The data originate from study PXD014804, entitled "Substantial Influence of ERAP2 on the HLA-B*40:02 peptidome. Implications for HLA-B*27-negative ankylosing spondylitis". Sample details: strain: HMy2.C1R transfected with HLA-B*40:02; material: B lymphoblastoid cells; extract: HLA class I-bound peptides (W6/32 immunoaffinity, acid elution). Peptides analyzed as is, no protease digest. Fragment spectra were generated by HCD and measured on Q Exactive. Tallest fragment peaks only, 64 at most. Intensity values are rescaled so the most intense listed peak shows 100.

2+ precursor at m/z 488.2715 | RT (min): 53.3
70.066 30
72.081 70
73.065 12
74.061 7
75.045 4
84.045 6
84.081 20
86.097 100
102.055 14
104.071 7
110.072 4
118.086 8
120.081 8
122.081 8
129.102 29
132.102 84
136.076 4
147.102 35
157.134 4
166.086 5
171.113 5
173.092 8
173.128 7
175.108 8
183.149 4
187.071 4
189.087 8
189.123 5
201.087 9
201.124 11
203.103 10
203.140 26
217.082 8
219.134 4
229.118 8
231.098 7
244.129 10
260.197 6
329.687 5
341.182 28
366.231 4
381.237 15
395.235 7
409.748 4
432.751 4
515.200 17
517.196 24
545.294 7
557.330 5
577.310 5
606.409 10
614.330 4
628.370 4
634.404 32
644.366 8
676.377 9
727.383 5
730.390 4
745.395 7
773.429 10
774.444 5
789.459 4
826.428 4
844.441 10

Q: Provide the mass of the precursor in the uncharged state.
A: Evaluating 2 × (m/z − 1.00728) gives 974.528 Da.

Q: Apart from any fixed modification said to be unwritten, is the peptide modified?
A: No modifications to list.

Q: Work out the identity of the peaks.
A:
132.102 y1 +L
203.140 y2 +A
217.082 b2 +SE
545.294 b5 +KTV
644.366 b6 +V
844.441 b8 +EA
826.428 b8-H2O
189.087 a2
72.081 V immonium
74.061 T immonium
84.045 E-H2O immonium
84.081 K-NH3 immonium
86.097 L/I immonium
102.055 E immonium

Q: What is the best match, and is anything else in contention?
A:
  SEKTVVEAL	high